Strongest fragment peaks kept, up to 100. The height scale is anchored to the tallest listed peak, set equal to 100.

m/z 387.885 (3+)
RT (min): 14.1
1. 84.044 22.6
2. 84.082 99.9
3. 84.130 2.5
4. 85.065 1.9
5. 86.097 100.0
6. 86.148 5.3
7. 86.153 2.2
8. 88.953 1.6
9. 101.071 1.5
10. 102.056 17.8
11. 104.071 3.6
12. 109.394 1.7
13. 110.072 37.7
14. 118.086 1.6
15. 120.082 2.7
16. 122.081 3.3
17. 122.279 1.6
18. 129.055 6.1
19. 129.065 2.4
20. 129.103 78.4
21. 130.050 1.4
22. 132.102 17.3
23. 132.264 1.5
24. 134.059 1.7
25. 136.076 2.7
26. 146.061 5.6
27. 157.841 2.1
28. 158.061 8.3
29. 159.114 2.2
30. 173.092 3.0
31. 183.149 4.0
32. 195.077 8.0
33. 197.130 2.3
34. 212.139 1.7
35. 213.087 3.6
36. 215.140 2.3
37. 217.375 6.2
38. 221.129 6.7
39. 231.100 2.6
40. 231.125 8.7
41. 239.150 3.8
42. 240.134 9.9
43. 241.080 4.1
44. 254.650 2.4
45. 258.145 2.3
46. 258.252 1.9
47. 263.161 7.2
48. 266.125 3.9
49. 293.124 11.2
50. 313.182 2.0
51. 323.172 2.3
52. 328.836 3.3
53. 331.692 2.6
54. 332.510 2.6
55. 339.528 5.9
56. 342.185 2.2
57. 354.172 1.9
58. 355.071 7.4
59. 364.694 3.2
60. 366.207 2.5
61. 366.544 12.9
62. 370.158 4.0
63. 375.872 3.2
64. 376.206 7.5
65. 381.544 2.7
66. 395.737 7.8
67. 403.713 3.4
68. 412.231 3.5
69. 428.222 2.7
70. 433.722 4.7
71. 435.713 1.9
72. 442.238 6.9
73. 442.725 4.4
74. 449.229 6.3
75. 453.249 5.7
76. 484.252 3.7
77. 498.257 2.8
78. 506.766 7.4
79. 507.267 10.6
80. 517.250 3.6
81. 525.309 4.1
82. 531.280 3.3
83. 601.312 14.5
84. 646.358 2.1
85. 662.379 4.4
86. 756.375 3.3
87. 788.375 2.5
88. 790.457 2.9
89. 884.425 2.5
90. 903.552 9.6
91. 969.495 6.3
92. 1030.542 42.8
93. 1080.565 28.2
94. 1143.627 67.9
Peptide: EEIKHHQKI (secure)
Modifications: none | Bonds covered: 5 of 8 | From protein: Thyroid receptor-interacting protein 11 (TRIP11, Q15643) | Location: 910-918 | Taxon: Homo sapiens | Neutral mass: 1160.633 Da | Order not shown by the fragments: H6-K8
Annotated peaks: imm. E-H2O (84.044), imm. K-NH3 (84.082), imm. L/I (86.097), imm. Q (101.071), a1 (102.056), imm. H (110.072), y1 (132.102), a2 (231.100), b2-H2O (241.080), y4-NH3 2+ (254.650), y4 2+ (263.161), y5-NH3 2+ (323.172), y5 2+ (331.692), y6 2+ (395.737), b7-H2O 2+ (442.725), b8-H2O 2+ (506.766), b8-NH3 2+ (507.267), y4 (525.309), internal KHHQ (531.280), y5 (662.379), b6-H2O (756.375), y6 (790.457), b7-H2O (884.425), y7 (903.552), b8 (1030.542)

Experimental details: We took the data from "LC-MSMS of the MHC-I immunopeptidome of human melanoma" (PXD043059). Sample from Homo sapiens. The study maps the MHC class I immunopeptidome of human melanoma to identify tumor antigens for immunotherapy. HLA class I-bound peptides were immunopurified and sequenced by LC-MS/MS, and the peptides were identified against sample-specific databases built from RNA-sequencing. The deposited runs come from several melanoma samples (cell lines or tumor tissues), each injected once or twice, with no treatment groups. Tissue or cell lysis in CHAPS buffer, MHC I immunoprecipitation with W6/32 antibody beads, acid elution, C18 stage-tip peptide isolation; nanoLC-MS/MS on Orbitrap (Q Exactive HF / HF-X), positive mode, data-dependent acquisition. Conditions of this sample: extract: MHC class I immunoprecipitated peptides. No protease was added before measurement.